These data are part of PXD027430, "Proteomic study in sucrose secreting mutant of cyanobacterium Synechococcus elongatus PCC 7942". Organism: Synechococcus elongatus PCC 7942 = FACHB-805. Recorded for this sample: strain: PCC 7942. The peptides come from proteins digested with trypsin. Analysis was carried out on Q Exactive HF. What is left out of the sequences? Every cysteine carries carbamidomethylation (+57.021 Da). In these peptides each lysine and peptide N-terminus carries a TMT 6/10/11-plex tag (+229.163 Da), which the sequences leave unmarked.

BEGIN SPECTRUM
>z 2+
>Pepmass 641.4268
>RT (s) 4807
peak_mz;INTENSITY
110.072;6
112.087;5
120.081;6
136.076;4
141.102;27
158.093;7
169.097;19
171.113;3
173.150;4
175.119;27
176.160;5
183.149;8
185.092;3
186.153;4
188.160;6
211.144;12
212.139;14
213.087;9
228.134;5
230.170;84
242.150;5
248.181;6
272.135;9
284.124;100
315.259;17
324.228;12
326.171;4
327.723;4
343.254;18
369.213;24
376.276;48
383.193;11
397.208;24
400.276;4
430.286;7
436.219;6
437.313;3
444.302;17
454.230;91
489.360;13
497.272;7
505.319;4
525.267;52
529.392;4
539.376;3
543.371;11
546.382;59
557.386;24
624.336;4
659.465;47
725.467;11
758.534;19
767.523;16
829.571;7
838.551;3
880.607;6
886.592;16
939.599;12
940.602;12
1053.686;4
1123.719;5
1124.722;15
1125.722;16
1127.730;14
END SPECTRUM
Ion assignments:
| m/z | ion |
|---|---|
| 175.119 | y1 +R |
| 725.467 | y6 |
| 838.551 | y7 +L |
| 939.599 | y8 +T |
| 343.254 | b1 +I |
| 444.302 | b2 +T |
| 557.386 | b3 +L |
| 767.523 | b5 +PL |
| 880.607 | b6 +L |
| 158.093 | y1-NH3 |
| 272.135 | y2-NH3 |
| 539.376 | b3-H2O |
| 315.259 | a1 |
| 529.392 | a3 |
| 112.087 | imm R-NH3 |
| 230.170 | intact tag |
| 940.602 | y8 13C |
Best hit: ITLPLLLNR
Posterior probability: 99%
Other candidates: n/a
Modifications: only the fixed ones
Error: +0.6 ppm
Explained intensity: 26%
Source protein: DUF2996 domain-containing protein (Synpcc7942_1908, Q31LY1)
Location: 122-130
Order not fixed by the main ion series: P4-L5, L7-N8